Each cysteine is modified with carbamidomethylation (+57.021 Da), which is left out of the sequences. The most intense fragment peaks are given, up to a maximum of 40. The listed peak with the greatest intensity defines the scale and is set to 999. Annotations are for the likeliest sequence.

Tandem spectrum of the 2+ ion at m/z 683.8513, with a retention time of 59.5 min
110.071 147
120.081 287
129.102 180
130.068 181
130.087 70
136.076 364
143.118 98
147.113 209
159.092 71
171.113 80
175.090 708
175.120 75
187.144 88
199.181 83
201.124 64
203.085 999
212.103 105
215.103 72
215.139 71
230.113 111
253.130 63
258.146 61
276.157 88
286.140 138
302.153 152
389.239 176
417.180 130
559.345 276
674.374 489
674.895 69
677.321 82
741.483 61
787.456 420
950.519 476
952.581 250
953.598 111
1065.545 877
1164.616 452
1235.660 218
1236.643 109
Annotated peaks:
129.10 → y1-H2O
130.09 → y1-NH3
136.08 → immonium Y
143.12 → internal AV-CO
147.11 → y1
171.11 → internal AV
175.09 → a2
203.09 → b2
215.10 → internal VD
258.15 → y2-H2O
276.16 → y2
286.14 → internal AVD
302.15 → b3
389.24 → y3
417.18 → b4
559.35 → y5
674.37 → y6
787.46 → y7
950.52 → y8
1065.55 → y9
1164.62 → y10
1235.66 → y11
ID: MAVDYIDGILEK
Chance of being right: 99%
Calculated mass: 1365.6850 Da
Error: +2.2 ppm
Share of listed intensity explained: 77%
Precursor neutral mass: 1365.688 Da
Residues the ladder does not order: G8-I9

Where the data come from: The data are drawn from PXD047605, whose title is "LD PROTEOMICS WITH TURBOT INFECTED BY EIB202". Source organism: Scophthalmus maximus. The sample: material: liver lipid droplets; time: 48 hours post-injection; treatment: PBS injection (control). Peptides were produced with trypsin as the protease. Note that the data were acquired on Q Exactive HF with HCD fragmentation.